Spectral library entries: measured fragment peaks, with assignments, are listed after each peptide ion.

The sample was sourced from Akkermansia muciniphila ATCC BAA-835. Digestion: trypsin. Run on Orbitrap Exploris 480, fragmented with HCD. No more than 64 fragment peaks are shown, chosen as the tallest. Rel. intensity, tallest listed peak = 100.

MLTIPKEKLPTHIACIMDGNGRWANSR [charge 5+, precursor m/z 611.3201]
104.053 53 Imm-M
110.071 13 Imm-H
120.081 10
129.102 38
136.076 7
172.115 24
175.119 7 y1+
187.144 53 internal-LT-CO
200.139 7
215.139 16 internal-LT
217.137 100 a2+
226.155 15 internal-PK
245.132 20 b2+
346.179 9 b3+
355.196 7 internal-PKE
457.233 10
466.267 15
466.776 8
508.819 6
509.249 48 y9++
522.813 17
566.766 22 y10++
573.327 7
596.379 12 internal-PKEKL
600.953 9 y16+++
602.328 9
603.314 9
605.652 10
632.285 24 y11++
649.335 60
649.583 95
649.832 80
666.988 11 y18+++
677.855 9
678.101 7
687.356 12
688.828 8 y12++
695.396 7 b12++
702.870 12
703.118 26
703.367 20
704.674 7 y19+++
705.355 8
726.887 7
731.141 13
731.386 29
731.635 23
740.332 33 y13++
775.852 84 y14++
788.406 24
790.399 13 y21+++
794.894 7
802.938 9
803.432 11
832.395 32 y15++
832.885 26
833.082 12 y22+++
833.410 23 y22+++ M+1
833.721 7
865.445 48 y23+++
901.470 8
931.531 10
999.975 34 y18++
1056.520 8 y19++
Confidence: 99%

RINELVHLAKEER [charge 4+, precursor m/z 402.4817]
102.055 10 Imm-E
110.071 18 Imm-H
112.087 3 Imm-R-NH3
120.081 2
129.102 12
147.113 5
166.062 4
167.081 4
175.119 11 y1+
199.181 9
223.156 4
237.134 7
239.150 12
242.198 3 a2+
251.151 6
256.177 12
270.193 6 b2+
272.172 8
274.110 4
274.187 100
294.832 5 y7+++
304.162 8 y2+
335.192 11
350.220 4 internal-LVH
356.164 3
367.688 3
369.533 3
373.215 6 y6++
384.231 13 b3+
385.261 12
393.723 2
398.226 5 precursor-NH3++++
398.473 3 precursor-NH3++++ M+1
425.763 3
431.747 3 b7++
433.203 8 y3+
435.234 6
441.743 27 y7++
445.703 3
448.276 7
485.284 6 a4+
485.776 3
488.719 5
489.220 16
491.279 13 y8++
496.259 5
505.774 2
513.278 25 b4+
538.245 5
545.766 4
546.259 4
547.823 4 y9++
553.797 7
554.299 11
561.303 5 y4+
572.296 5
626.364 7 b5+
632.337 18 y5+
637.314 3
704.328 3
725.431 5 b6+
745.420 18 y6+
882.470 3
977.444 3
Confidence: 99%